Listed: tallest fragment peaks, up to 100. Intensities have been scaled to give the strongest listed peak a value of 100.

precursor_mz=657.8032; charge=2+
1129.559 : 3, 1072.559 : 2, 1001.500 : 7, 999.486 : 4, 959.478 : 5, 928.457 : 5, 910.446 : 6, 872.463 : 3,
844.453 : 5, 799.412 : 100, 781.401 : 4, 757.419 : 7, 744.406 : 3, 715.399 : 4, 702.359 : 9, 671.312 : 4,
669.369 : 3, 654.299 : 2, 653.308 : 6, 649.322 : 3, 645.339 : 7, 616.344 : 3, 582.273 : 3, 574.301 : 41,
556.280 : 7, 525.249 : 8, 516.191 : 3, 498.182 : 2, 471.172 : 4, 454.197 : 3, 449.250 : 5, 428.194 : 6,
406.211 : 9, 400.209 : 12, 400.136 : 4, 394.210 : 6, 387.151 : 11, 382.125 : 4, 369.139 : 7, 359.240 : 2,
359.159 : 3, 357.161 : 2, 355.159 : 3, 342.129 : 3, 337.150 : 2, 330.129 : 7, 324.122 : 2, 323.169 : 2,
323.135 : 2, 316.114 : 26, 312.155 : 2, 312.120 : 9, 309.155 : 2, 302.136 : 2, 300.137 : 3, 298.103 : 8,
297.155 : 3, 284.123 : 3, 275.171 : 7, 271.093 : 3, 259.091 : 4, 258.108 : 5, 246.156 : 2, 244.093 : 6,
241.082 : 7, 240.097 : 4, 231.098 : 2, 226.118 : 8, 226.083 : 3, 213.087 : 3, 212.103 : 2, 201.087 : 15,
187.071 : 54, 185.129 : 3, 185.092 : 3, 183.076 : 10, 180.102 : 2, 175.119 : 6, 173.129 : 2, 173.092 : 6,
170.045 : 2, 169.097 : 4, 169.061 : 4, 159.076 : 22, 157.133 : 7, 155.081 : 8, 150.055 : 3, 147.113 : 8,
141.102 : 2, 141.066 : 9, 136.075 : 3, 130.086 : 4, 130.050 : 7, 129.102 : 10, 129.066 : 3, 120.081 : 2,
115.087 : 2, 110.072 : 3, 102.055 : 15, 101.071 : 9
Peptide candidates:
#1 GEEAEPGAPAMGAK, 99%
Molecular formula: C54H87N15O21S; Mass error: -0.2 ppm; Intensity explained: 72%; Bond coverage: 10 of 13; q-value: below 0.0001; Order not shown by the fragments: G1-E2, P9-A10, G12-A13
What each peak is:
- 147.113: y1 +K
- 275.171: y3 +GA
- 406.211: y4 +M
- 574.301: y6 +PA
- 645.339: y7 +A
- 323.169: y7^2
- 702.359: y8 +G
- 799.412: y9 +P
- 400.209: y9^2
- 928.457: y10 +E
- 999.486: y11 +A
- 187.071: b2 +GE
- 316.114: b3 +E
- 387.151: b4 +A
- 516.191: b5 +E
- 129.102: y1-H2O
- 130.086: y1-NH3
- 910.446: y10-H2O
- 169.061: b2-H2O
- 298.103: b3-H2O
- 369.139: b4-H2O
- 498.182: b5-H2O
- 159.076: a2
- 101.071: int GA-CO
- 129.066: int GA
- 141.102: int AP-CO
- 155.081: int PG
- 169.097: int AP
- 173.092: int EA-CO
- 183.076: int EA-H2O
- 201.087: int EA
- 226.118: int PGA
- 231.098: int EE-CO
- 241.082: int EE-H2O
- 259.091: int EE
- 284.123: int EPG
- 297.155: int GAPA
- 300.137: int PAM
- 312.120: int EEA-H2O
- 330.129: int EEA
- 355.159: int AEPG
- 357.161: int PAMG
- 394.210: int PGAPA
- 428.194: int PAMGA
- 525.249: int PGAPAM
- 102.055: immonium E

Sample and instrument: Material from Drosophila melanogaster was analysed. The digesting enzyme was trypsin. Run on Q Exactive, fragmented with HCD.